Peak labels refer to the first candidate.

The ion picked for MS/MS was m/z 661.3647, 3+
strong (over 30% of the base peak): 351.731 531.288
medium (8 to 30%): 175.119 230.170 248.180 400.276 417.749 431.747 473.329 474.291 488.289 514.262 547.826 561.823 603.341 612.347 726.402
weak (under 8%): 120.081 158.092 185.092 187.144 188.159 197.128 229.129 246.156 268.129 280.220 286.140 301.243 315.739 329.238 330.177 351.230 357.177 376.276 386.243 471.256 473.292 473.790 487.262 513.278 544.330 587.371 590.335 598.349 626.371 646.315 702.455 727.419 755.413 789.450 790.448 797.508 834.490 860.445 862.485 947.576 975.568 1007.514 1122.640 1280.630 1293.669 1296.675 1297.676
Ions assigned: 175.119 y1; 246.156 y2; 531.288 y5; 646.315 y6; 860.445 y8; 1007.514 y9; 1280.630 y11; 702.455 b2; 351.731 b2^2; 862.485 b3; 431.747 b3^2; 975.568 b4; 488.289 b4^2; 1122.640 b5; 561.823 b5^2; 612.347 b6^2; 726.402 b8^2; 158.092 y1-NH3; 229.129 y2-NH3; 330.177 y3-NH3; 513.278 y5-H2O; 514.262 y5-NH3; 603.341 b6-H2O^2; 834.490 a3; 947.576 a4; 185.092 int PS; 268.129 int PST-H2O; 286.140 int PST; 357.177 int PSTA; 120.081 F immonium; 230.170 tag ion
Candidates, best first:
1) (tmt)-K(tmt)DC(cam)IFTIDPSTAR: almost certain, 99%
Error: +0.7 ppm | Bond coverage: 9 of 12 | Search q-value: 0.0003 | Species: Rattus norvegicus | Order not fixed by the main ion series: K1-D2, P9-T11

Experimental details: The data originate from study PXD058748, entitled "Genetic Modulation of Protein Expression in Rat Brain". The material is from Rattus norvegicus. Recorded for this sample: material: whole brain. Digestion protease: trypsin. The fragmentation method was HCD, and the measurements were made on Orbitrap Fusion.